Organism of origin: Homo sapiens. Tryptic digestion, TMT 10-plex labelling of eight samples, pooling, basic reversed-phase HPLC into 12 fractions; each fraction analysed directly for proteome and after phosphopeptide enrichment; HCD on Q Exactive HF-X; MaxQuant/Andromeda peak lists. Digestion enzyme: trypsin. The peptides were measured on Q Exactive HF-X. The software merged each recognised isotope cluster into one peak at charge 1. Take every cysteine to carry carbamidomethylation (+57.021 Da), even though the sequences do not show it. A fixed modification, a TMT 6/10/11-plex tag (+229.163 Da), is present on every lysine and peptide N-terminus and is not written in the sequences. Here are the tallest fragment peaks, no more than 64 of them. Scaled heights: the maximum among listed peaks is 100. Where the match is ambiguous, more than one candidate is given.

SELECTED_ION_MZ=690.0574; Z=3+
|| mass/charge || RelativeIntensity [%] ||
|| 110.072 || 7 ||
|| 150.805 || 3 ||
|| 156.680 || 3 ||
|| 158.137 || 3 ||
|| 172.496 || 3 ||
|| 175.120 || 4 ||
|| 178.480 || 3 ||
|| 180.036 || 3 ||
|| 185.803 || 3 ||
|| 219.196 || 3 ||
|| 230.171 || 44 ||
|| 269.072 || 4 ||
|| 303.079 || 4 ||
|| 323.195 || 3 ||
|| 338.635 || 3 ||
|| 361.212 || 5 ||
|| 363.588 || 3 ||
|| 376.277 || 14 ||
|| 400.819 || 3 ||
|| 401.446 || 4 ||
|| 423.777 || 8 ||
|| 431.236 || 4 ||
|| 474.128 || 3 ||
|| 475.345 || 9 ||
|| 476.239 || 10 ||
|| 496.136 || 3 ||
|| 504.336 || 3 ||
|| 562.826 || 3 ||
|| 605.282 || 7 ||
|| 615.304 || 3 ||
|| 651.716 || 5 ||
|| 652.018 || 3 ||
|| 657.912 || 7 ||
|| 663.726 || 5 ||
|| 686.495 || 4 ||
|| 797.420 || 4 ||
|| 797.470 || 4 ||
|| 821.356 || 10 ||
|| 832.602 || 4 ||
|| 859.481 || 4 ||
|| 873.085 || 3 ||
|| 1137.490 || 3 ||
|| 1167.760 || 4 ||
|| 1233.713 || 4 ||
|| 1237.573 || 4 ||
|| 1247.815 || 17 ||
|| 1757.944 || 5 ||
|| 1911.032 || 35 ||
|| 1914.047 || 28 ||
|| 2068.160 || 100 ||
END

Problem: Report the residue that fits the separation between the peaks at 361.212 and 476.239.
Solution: Gap of 115.027 observed, consistent with residue mass 115.027 for aspartate (D).

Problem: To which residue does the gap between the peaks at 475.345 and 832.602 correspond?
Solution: The residue matching the gap of 357.257 is lysine (K) with a TMT 6/10/11-plex tag, residue mass 357.258.

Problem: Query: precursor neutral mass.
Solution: Evaluating 3 × (m/z − 1.00728) gives 2067.150 Da.

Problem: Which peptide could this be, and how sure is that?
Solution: MDETDASSAVKVK (prob. 0.99)

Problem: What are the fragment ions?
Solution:
376.277: y1
475.345: y2
832.602: y3
1247.815: y8
361.212: b1
476.239: b2
605.282: b3
821.356: b5
1137.490: b9
797.420: b11^2
2068.160: parent
230.171: intact tag

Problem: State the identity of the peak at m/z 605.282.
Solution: m/z 605.282 is b3: the first 3 residues (MDE), charge 1+.

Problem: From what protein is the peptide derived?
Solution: TAR DNA-binding protein 43 (TARDBP, Q13148), residues 85 to 97.

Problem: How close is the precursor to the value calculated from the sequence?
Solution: m/z calculated: 690.0570. Resulting error: +0.6 ppm.